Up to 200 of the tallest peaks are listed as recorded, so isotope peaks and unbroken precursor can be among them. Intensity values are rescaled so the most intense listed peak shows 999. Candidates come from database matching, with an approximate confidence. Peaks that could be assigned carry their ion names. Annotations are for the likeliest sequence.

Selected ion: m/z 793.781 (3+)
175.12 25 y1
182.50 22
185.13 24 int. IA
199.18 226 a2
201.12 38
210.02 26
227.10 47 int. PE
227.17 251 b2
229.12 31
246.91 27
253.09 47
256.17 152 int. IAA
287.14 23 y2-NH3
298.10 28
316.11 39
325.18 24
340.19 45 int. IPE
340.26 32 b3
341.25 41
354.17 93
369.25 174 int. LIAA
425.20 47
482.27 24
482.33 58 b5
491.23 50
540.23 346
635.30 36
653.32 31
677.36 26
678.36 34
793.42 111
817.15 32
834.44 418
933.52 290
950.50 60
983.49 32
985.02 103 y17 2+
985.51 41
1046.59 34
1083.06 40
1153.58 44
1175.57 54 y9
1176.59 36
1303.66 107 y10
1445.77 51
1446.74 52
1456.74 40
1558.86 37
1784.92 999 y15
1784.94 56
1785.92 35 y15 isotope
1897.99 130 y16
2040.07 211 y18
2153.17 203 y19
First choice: ILIAAIPEIAAKDWTEIINER (highly likely, 90%)
Modified residues: none; Formula: C109H179N27O32; Monoisotopic mass: 2378.3209 Da; Species: Nematostella vectensis; Observed mass: 2378.321 Da

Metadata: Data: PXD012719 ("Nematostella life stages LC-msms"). The specimen is from Nematostella vectensis. Peptides were generated by digestion with trypsin. The experiment used Q Exactive as its mass spectrometer. The peak lists were processed by MaxQuant, which moves fragments of known charge to their 1+ m/z.